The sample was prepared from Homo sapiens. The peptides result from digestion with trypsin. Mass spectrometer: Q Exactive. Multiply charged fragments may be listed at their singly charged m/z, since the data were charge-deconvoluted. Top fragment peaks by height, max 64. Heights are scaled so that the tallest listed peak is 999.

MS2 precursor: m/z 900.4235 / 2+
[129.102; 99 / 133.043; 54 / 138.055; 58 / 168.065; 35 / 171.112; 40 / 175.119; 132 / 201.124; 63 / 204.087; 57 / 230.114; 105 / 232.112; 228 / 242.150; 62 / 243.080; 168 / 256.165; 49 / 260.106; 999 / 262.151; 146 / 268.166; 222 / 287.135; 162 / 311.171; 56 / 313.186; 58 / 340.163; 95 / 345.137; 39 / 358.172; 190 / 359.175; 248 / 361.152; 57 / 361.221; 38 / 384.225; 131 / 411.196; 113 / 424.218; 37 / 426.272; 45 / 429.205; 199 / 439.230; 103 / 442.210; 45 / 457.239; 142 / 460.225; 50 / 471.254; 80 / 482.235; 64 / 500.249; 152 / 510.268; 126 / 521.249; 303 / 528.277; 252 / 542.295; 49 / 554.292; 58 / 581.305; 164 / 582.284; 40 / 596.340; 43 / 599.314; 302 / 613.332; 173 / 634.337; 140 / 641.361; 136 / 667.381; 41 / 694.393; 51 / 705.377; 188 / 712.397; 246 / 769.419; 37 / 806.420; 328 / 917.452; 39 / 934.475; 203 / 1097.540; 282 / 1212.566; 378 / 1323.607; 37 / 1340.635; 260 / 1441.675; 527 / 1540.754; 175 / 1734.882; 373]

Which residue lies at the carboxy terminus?
Arginine, symbol R.

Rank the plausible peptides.
  VC(cam)VTQDYQTALC(cam)VSR, almost certain

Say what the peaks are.
175.12 [y1], 262.15 [y2], 361.22 [y3], 521.25 [y4], 634.34 [y5], 705.38 [y6], 806.42 [y7], 934.48 [y8], 1097.54 [y9], 1212.57 [y10], 1340.64 [y11], 1441.68 [y12], 1540.75 [y13], 260.11 [b2], 359.18 [b3], 460.23 [b4], 917.45 [y8-NH3], 1323.61 [y11-NH3], 442.21 [b4-H2O], 232.11 [a2], 201.12 [int VT], 230.11 [int TQ], 361.15 [int C(cam)VT], 133.04 [immonium C(cam)]

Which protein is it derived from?
Testican-1 (SPOCK1, Q08629), residues 96 to 110.

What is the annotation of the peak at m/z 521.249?
The signal at m/z 521.249 corresponds to y4, namely the last 4 residues (CVSR), charge 1+.

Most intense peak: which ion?
The signal at m/z 260.106 is annotated b2: the first 2 residues (VC), charge 1+.